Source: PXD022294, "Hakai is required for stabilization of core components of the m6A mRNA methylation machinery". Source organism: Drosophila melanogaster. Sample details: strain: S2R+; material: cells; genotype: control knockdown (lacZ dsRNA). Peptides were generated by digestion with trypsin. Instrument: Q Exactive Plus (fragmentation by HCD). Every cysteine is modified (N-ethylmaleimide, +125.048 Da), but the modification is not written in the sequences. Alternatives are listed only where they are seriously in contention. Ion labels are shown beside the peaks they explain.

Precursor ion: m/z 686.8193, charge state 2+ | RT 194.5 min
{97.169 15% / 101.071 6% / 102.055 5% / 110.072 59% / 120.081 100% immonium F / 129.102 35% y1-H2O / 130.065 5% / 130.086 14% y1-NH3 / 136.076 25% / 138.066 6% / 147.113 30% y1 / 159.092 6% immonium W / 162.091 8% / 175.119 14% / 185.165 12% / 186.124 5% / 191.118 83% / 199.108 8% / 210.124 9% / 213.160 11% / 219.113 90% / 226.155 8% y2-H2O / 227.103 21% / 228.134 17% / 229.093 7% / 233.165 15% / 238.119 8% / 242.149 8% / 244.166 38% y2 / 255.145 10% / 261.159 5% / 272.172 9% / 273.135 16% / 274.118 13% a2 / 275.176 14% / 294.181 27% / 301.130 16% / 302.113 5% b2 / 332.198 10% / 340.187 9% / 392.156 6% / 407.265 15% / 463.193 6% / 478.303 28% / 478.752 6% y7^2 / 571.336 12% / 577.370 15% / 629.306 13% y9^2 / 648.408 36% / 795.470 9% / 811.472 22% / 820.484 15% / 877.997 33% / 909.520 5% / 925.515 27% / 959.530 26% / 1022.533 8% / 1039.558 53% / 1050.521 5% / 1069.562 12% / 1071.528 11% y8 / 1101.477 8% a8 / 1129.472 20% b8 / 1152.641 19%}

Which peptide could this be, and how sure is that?
1. DWDFDRFFPK | 99%

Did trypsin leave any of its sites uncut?
Cleavage did not occur after R6; the total is 1.

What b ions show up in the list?
b2 and b8.

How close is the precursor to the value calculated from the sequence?
Since the calculated m/z is 686.8197, the error works out to -0.5 ppm.